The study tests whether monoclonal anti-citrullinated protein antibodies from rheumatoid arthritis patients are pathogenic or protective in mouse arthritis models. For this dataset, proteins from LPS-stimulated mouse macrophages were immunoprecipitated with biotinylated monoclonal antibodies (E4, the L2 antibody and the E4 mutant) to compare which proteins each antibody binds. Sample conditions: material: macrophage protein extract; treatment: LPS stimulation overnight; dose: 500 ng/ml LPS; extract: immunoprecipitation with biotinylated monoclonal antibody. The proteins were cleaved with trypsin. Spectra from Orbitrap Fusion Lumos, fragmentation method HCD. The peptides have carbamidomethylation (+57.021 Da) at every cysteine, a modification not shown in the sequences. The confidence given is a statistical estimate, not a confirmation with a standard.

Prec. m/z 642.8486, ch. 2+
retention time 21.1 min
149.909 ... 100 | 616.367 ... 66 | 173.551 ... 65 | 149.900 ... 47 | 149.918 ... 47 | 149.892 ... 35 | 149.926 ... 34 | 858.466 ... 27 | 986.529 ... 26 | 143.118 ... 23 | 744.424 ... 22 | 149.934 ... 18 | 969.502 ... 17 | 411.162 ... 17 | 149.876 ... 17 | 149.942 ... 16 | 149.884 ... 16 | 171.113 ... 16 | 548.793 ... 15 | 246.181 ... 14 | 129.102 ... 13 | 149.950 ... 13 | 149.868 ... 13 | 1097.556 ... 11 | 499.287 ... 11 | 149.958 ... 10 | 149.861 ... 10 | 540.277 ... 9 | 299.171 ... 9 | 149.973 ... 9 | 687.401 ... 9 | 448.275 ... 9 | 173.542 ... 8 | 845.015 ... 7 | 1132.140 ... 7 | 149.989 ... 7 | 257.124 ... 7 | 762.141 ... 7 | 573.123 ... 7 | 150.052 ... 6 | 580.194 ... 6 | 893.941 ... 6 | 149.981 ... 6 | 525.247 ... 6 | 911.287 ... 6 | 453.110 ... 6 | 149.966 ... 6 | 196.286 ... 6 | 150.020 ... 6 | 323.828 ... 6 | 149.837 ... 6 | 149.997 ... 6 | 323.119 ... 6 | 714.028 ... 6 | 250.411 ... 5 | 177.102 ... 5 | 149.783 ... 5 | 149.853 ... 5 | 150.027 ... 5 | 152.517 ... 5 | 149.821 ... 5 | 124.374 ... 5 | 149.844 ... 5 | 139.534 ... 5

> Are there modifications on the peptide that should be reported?
No.

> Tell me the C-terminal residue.
It is valine (V).

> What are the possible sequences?
AVQQNGAPATTKV (prob. 99%)

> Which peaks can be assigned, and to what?
a2+ (143.118); b2+ (171.113); y2+ (246.181); b3+ (299.171); y4+ (448.275); internal PATTK (499.287); y11-H2O++ (548.793); y6+ (616.367); y7+ (687.401); y8+ (744.424); y9+ (858.466); y10-NH3+ (969.502); y10+ (986.529); y11-NH3+ (1097.556)

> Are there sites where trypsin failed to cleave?
The count is 1, after K12.

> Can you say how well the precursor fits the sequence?
Calculated m/z 642.8490 implies an error of -0.6 ppm.

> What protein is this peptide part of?
Very long chain fatty acid elongase 1 (Elovl1, Q9JLJ5), residues 264 to 276.

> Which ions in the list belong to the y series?
y2, y4, y6, y7, y8, y9 and y10.